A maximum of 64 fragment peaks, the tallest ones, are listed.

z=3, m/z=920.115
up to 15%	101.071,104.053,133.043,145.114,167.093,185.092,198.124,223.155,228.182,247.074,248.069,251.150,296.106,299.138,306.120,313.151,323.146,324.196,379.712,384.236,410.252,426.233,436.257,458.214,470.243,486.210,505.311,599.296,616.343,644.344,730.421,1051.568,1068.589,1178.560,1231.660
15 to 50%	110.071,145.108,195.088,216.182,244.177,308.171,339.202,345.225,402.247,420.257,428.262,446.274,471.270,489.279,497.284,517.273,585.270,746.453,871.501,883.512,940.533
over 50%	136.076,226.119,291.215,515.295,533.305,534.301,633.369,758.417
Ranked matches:
#1 (itraq4)-VTTSPQIMDSC(cam)YYQGHIVNEK(itraq4), probability 99%
Explained intensity: 86%; Backbone bonds with an ion: 15 of 20; Source protein: Disintegrin and metalloproteinase domain-containing protein 28 (Adam28, Q9JLN6); Taxon: Mus musculus; Neutral mass: 2757.323 Da
Ions assigned: 291.215 (y(1)+); 420.257 (y(2)+); 534.301 (y(3)+); 633.369 (y(4)+); 746.453 (y(5)+); 883.512 (y(6)+); 940.533 (y(7)+); 1068.589 (y(8)+); 1231.660 (y(9)+); 244.177 (b(1)+); 345.225 (b(2)+); 446.274 (b(3)+); 533.305 (b(4)+); 758.417 (b(6)+); 871.501 (b(7)+); 402.247 (y(2)-H2O+); 517.273 (y(3)-NH3+); 1051.568 (y(8)-NH3+); 428.262 (b(3)-H2O+); 515.295 (b(4)-H2O+); 216.182 (a(1)+); 505.311 (a(4)+); 730.421 (a(6)+); 167.093 (int(GH-CO)); 185.092 (int(SP)); 195.088 (int(GH)); 198.124 (int(PQ-CO)); 223.155 (int(HI-CO)); 226.119 (int(PQ)); 247.074 (int(MD)); 248.069 (int(SC(cam))); 251.150 (int(HI)); 308.171 (int(GHI)); 313.151 (int(SPQ)); 323.146 (int(QGH)); 339.202 (int(PQI)); 426.233 (int(SPQI)); 470.243 (int(PQIM)); 486.210 (int(YQGH)); 585.270 (int(PQIMD)); 101.071 (imm(Q)); 104.053 (imm(M)); 110.071 (imm(H)); 133.043 (imm(C(cam))); 136.076 (imm(Y)); 145.108 (intact tag)

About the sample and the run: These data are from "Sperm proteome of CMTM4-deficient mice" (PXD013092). organism=Mus musculus. Recorded for this sample: material: sperm; itraq mix: Cmtm4 knockout and wild type. Digestion protease: trypsin. Instrument: Q Exactive.